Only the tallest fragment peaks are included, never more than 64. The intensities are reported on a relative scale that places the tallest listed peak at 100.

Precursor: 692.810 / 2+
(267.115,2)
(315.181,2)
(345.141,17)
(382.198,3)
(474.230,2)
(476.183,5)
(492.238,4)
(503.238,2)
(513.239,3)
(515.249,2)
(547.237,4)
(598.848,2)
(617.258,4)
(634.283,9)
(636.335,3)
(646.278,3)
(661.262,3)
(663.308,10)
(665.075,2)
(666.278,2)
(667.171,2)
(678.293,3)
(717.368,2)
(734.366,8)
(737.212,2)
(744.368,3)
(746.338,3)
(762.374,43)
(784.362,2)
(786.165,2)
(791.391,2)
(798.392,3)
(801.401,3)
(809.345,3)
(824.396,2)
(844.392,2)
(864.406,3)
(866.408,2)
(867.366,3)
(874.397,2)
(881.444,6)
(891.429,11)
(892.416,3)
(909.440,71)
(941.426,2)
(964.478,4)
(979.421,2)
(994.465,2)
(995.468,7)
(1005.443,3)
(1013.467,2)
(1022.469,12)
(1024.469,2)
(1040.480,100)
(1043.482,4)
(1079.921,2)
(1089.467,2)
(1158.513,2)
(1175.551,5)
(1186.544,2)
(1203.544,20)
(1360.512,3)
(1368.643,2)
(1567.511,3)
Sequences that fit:
  KSFEGNVFMYY (confidence 99%)
Modified residues: none; Calculated mass: 1383.6169 Da; Backbone bonds with an ion: 6 of 10; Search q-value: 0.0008; Taxon: Homo sapiens; Measured neutral mass: 1383.605 Da; Residues the ladder does not order: K1-E4, G5-N6
Matched peaks:
- y2, 345.141
- b4-H2O, 474.230
- y3, 476.183
- b4, 492.238
- b6-NH3, 646.278
- b6, 663.308
- b7-H2O, 744.368
- b7, 762.374
- a8, 881.444
- b8-H2O, 891.429
- b8-NH3, 892.416
- b8, 909.440
- b9-H2O, 1022.469
- b9, 1040.480
- a10, 1175.551
- b10, 1203.544

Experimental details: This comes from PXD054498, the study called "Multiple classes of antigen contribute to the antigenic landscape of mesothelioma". The material is from Homo sapiens. Conditions of this sample: material: pleural effusion cells; clinical group: epithelioid malignant pleural mesothelioma; extract: HLA class I peptides (W6/32 immunoprecipitation). There was no protease digestion in this experiment. The instrument used was Bruker Daltonics timsTOF series.